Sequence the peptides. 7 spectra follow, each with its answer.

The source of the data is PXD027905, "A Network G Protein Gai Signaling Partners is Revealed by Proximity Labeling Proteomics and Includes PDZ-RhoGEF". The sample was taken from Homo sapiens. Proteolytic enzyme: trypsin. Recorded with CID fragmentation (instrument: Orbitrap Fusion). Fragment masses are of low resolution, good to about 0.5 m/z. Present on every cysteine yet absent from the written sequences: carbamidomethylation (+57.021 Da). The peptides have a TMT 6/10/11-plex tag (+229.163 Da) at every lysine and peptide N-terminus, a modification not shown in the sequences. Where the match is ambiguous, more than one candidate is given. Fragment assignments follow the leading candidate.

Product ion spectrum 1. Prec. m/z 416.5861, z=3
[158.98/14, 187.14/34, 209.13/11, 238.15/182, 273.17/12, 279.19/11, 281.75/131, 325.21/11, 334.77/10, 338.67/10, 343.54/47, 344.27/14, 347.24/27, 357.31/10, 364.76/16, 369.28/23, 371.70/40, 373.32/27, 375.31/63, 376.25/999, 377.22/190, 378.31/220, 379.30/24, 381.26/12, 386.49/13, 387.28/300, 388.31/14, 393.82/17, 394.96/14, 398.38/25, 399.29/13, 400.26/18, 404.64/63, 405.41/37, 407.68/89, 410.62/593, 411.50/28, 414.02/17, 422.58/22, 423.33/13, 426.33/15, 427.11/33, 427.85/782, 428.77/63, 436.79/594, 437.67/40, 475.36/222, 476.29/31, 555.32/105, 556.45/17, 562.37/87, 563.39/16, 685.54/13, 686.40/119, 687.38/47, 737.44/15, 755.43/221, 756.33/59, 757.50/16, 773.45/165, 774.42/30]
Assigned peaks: 376.25 (y1+); 475.36 (y2+); 238.15 (y2++); 562.37 (y3+); 281.75 (y3++); 347.24 (y4++); 555.32 (b3+); 686.40 (b4+); 773.45 (b5+); 387.28 (b5++); 436.79 (b6++); 755.43 (b5-H2O+); 378.31 (b5-H2O++); 427.85 (b6-H2O++); 410.62 (precursor-H2O+++); 377.22 (y1+ isotope); 476.29 (y2+ isotope); 556.45 (b3+ isotope); 563.39 (y3+ isotope); 687.38 (b4+ isotope); 756.33 (b5-H2O+ isotope); 774.42 (b5+ isotope)
Top candidate: LPDMSVK [confident, 99%]
Mods: only the fixed ones
Formula: C50[13C]8H100N10[15N]2O15S
Matched intensity: 84%
Cleavages seen: 4 of 6
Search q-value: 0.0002
Order taken from the database: L1-D3

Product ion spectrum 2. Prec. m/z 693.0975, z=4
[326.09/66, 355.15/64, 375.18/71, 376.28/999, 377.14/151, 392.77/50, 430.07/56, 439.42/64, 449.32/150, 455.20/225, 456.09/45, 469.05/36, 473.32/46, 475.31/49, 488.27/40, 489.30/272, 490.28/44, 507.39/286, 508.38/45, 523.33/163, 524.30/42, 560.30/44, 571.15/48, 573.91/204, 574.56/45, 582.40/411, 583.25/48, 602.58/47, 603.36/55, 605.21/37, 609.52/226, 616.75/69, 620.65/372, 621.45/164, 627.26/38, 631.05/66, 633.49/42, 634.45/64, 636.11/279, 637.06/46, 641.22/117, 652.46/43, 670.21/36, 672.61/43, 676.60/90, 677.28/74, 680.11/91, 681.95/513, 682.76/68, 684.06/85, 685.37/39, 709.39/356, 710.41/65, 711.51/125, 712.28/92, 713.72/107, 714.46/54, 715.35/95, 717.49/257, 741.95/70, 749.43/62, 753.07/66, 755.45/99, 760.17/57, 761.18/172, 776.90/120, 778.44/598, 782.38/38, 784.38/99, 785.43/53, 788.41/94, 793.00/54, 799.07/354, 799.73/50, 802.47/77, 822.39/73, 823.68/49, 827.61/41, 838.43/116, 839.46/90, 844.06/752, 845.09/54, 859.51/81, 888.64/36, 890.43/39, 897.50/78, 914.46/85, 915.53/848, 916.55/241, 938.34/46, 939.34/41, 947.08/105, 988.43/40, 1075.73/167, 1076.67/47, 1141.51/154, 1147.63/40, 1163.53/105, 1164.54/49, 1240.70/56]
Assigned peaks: 376.28 (y1+); 489.30 (y2+); 620.65 (y3+); 749.43 (y4+); 776.90 (y11++); 827.61 (y12++); 859.51 (b7+); 988.43 (b8+); 609.52 (b10++); 709.39 (b12++); 1141.51 (b19++); 636.11 (b11-H2O++); 947.08 (b16++ or y14-H2O++); 1075.73 (b18++ or y17-H2O++); 377.14 (y1+ isotope); 490.28 (y2+ isotope)
Top candidate: ATEASAVEQTAESCEVQEMLK [confident, 99%]
Mods: only the fixed ones
Formula: C109[13C]8H195N27[15N]2O43S2
Matched intensity: 26%
Cleavages seen: 9 of 20
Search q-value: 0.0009
Order taken from the database: A1-V7, A11-E12, S13-Q17

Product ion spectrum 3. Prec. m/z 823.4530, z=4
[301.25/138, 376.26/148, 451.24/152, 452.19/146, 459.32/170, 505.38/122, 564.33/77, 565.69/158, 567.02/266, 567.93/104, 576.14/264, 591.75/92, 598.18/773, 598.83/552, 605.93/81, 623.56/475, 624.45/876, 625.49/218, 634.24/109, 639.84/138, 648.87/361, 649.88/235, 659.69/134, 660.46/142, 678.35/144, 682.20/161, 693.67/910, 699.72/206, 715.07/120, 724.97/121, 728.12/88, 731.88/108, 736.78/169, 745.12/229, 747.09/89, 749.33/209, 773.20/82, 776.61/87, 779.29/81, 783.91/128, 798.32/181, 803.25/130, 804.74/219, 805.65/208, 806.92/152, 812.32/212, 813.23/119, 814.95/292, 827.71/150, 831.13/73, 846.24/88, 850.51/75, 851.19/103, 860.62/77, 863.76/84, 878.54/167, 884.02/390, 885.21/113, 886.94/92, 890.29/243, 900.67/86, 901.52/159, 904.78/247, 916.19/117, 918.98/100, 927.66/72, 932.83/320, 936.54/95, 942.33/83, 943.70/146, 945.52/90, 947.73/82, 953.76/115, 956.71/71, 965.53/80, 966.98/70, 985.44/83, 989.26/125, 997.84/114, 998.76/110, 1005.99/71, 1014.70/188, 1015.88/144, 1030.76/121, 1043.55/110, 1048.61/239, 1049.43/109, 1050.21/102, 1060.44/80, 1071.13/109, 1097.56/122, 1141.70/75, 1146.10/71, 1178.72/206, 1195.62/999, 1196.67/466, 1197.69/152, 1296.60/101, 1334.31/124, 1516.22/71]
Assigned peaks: 451.24 (y3+); 564.33 (y4+); 1195.62 (y9+); 598.18 (y9++); 1296.60 (y10+); 648.87 (y10++); 1014.70 (y16++); 1071.13 (y17++); 1178.72 (y19++); 1334.31 (y22++); 301.25 (b1+); 624.45 (b4+); 827.71 (b13++); 884.02 (b14++); 1048.61 (b17++); 932.83 (b15-H2O++); 989.26 (b16-H2O++); 625.49 (b4+ isotope); 1196.67 (y9+ isotope)
Top candidate: APLIPTLNTIVQYLDLTPNQEYLFER [probable, 90%]
Mods: only the fixed ones
Formula: C150[13C]4H241N34[15N]O44
Matched intensity: 33%
Cleavages seen: 11 of 25
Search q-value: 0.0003
Order taken from the database: P2-I4, P5-L7, N8-T9, V11-Y13, D15-L16, P18-Y22, F24-R26

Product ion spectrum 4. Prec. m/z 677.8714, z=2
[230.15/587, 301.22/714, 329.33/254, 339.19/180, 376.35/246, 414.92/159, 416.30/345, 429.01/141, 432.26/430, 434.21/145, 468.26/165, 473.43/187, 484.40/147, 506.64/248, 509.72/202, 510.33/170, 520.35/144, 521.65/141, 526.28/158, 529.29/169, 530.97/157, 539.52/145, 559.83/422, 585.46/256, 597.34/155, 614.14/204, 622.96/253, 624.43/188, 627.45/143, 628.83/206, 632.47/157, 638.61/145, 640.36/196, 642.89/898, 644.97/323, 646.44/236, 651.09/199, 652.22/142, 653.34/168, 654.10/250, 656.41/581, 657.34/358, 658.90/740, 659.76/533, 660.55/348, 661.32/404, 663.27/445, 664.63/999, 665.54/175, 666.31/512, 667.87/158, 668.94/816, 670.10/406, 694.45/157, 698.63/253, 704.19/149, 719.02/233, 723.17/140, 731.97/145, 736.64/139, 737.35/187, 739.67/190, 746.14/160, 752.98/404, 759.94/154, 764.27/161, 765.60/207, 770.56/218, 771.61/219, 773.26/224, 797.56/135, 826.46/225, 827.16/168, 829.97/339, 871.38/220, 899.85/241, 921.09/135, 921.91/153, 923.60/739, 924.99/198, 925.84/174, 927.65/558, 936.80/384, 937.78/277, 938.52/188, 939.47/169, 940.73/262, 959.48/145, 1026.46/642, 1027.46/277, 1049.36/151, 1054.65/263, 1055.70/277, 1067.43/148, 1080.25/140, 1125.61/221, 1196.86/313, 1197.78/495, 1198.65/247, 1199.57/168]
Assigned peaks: 432.26 (y4+); 826.46 (y7+); 1026.46 (y9+); 329.33 (b1+); 416.30 (b2+); 529.29 (b3+); 923.60 (b6+); 1067.43 (b8+); 301.22 (a1+); 668.94 (precursor-H2O++); 1027.46 (y9+ isotope)
Top candidate: VSISCFGSLR [probable, 90%]
Mods: only the fixed ones
Formula: C56[13C]4H100N15[15N]O17S
Matched intensity: 17%
Cleavages seen: 5 of 9
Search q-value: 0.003
Order taken from the database: S4-F6, G7-S8, L9-R10

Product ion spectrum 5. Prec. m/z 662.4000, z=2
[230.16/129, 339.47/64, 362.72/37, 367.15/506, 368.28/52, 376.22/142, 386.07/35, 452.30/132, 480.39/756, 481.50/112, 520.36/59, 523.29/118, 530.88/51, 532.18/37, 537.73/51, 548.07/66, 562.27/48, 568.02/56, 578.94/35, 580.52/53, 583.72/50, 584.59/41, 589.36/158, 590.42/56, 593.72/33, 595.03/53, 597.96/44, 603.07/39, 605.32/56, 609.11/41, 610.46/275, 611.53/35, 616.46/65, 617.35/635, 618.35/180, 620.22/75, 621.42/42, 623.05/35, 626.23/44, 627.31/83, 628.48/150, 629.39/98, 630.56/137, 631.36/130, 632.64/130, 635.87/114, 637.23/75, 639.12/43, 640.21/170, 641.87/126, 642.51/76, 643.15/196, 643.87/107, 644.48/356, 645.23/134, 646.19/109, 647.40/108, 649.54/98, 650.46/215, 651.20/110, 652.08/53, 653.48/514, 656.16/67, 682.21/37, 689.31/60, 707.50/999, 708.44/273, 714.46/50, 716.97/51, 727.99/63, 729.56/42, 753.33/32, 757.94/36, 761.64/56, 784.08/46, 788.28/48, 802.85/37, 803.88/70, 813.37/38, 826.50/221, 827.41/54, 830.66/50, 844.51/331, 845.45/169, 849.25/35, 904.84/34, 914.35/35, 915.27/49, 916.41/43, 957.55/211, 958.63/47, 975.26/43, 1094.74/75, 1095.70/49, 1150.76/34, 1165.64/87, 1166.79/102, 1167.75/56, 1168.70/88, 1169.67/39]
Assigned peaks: 376.22 (y1+); 523.29 (y2+); 610.46 (y3+); 707.50 (y4+); 844.51 (y5+); 957.55 (y6+); 367.15 (b1+); 480.39 (b2+); 617.35 (b3+); 714.46 (b4+); 826.50 (y5-H2O+); 452.30 (a2+); 589.36 (a3+); 653.48 (precursor-H2O++); 368.28 (b1+ isotope); 481.50 (b2+ isotope); 611.53 (y3+ isotope); 618.35 (b3+ isotope); 708.44 (y4+ isotope); 845.45 (y5+ isotope); 958.63 (y6+ isotope)
Top candidate: HIHPSFK [confident, 99%]
Mods: only the fixed ones
Formula: C57[13C]8H100N14[15N]2O13
Matched intensity: 51%
Cleavages seen: 6 of 6
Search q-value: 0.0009
Order taken from the database: none

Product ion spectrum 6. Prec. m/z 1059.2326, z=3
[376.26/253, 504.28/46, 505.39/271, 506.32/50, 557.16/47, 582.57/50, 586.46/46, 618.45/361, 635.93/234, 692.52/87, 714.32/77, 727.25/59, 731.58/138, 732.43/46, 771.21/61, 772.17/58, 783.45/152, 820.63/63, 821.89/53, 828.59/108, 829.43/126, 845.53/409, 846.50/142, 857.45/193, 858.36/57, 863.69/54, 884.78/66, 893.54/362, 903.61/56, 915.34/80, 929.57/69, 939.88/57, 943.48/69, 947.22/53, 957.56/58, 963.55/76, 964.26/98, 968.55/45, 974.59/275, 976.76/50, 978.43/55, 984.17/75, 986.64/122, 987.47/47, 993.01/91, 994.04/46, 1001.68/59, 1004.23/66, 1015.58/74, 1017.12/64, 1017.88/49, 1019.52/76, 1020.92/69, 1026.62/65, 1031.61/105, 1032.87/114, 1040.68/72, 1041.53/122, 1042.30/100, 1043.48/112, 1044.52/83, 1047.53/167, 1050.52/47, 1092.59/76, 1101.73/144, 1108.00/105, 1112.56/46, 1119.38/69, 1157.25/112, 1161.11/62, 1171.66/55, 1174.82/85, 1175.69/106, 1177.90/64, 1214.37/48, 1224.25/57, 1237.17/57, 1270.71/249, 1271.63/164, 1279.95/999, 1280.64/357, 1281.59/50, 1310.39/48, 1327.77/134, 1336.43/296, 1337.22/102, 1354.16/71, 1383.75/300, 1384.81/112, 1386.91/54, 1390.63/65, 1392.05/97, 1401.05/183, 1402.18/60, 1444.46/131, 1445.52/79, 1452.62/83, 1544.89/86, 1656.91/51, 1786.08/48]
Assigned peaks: 376.26 (y1+); 505.39 (y2+); 618.45 (y3+); 731.58 (y4+); 845.53 (y5+); 974.59 (y6+); 1174.82 (y8+); 586.46 (b3+); 857.45 (b6+); 986.64 (b7+); 1171.66 (b9+); 1270.71 (b10+); 635.93 (b10++); 1383.75 (b11+); 692.52 (b11++); 1656.91 (b13+); 1786.08 (b14+); 893.54 (b14++); 1001.68 (b16++); 1101.73 (b18++); 1279.95 (b21++); 1336.43 (b22++); 1401.05 (b23++); 957.56 (y6-NH3+); 968.55 (b7-H2O+); 1092.59 (b18-H2O++); 1157.25 (b19-H2O++); 829.43 (b13++ or a6+); 506.32 (y2+ isotope); 732.43 (y4+ isotope); 846.50 (y5+ isotope); 858.36 (b6+ isotope); 987.47 (b7+ isotope); 1271.63 (b10+ isotope); 1384.81 (b11+ isotope)
Top candidate: LENTGIEANVLCLESEISENILEK [confident, 99%]
Mods: only the fixed ones
Formula: C131[13C]8H233N31[15N]2O48S
Matched intensity: 55%
Cleavages seen: 15 of 23
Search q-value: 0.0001
Order taken from the database: L1-N3, T4-I6, A8-N9, C12-L13, S15-E16, I17-S18

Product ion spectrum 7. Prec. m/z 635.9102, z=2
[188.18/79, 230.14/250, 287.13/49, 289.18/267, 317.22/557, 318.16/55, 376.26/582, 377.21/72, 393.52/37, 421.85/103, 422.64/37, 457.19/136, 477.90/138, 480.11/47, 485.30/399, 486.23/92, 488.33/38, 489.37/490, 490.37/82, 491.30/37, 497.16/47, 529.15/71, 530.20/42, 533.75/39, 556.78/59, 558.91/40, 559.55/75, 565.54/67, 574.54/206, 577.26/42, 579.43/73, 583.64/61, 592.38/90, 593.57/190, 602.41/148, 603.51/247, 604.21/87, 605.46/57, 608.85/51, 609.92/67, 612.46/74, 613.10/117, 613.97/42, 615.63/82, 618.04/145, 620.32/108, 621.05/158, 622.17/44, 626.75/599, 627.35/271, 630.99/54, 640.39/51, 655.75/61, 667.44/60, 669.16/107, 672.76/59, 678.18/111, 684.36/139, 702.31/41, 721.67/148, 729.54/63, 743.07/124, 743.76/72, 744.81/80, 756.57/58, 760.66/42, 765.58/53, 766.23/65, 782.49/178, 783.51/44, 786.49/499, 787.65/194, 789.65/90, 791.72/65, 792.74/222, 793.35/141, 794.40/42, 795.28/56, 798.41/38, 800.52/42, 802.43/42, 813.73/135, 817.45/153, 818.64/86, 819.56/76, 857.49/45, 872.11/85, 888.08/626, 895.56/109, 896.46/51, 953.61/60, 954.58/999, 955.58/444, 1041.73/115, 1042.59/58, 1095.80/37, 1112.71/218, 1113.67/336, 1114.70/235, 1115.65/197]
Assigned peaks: 376.26 (y1+); 489.37 (y2+); 602.41 (y3+); 786.49 (y5+); 857.49 (y6+); 954.58 (y7+); 477.90 (y7++); 317.22 (b1+); 485.30 (b3+); 782.49 (b6+); 895.56 (b7+); 289.18 (a1+); 626.75 (precursor-H2O++); 377.21 (y1+ isotope); 486.23 (b3+ isotope); 490.37 (y2+ isotope); 783.51 (b6+ isotope); 787.65 (y5+ isotope); 896.46 (b7+ isotope); 955.58 (y7+ isotope)
Top candidate: SPAPSILK [probable, 95%]
Mods: only the fixed ones
Formula: C53[13C]8H105N11[15N]2O15
Matched intensity: 43%
Cleavages seen: 6 of 7
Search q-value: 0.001
Order taken from the database: P4-S5